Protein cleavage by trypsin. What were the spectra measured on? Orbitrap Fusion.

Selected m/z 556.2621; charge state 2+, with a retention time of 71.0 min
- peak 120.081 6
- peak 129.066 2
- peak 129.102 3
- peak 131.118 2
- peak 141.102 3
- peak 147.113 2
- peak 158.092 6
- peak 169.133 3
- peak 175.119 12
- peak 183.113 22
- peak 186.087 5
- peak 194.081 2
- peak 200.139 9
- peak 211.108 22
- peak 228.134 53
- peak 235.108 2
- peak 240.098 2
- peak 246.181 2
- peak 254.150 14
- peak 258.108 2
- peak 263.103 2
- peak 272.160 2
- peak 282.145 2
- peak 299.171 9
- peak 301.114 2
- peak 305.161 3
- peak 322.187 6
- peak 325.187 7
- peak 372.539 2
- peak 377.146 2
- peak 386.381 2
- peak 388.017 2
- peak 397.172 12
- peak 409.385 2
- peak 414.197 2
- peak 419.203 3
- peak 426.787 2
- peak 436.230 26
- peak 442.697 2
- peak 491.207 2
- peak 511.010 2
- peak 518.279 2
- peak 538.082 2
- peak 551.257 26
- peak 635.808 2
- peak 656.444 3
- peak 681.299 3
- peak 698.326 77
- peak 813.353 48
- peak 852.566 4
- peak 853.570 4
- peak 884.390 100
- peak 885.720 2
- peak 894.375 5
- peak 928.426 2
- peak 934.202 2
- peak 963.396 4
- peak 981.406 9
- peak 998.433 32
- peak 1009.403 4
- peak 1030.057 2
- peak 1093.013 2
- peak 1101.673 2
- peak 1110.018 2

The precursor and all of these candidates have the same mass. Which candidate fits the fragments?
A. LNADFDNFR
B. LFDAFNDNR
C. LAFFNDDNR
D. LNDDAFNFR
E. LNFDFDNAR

Option A. Matching the b and y ions to the spectrum gives 12 for A, 2 for B, 2 for C, 7 for D and 5 for E.

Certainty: 0.99
Assignments:
mz,ion
120.08,immonium F
158.09,y1-NH3
175.12,y1
186.09,internal NA
200.14,a2
211.11,b2-NH3
228.13,b2
235.11,internal DF-CO
263.10,internal DF
282.15,b3-NH3
299.17,b3
301.11,internal NAD
305.16,y2-NH3
322.19,y2
377.15,internal FDN
397.17,b4-NH3
414.20,b4
419.20,y3-NH3
436.23,y3
442.70,y7++
491.21,y8-NH3++
551.26,y4
681.30,y5-NH3
698.33,y5
813.35,y6
884.39,y7
981.41,y8-NH3
998.43,y8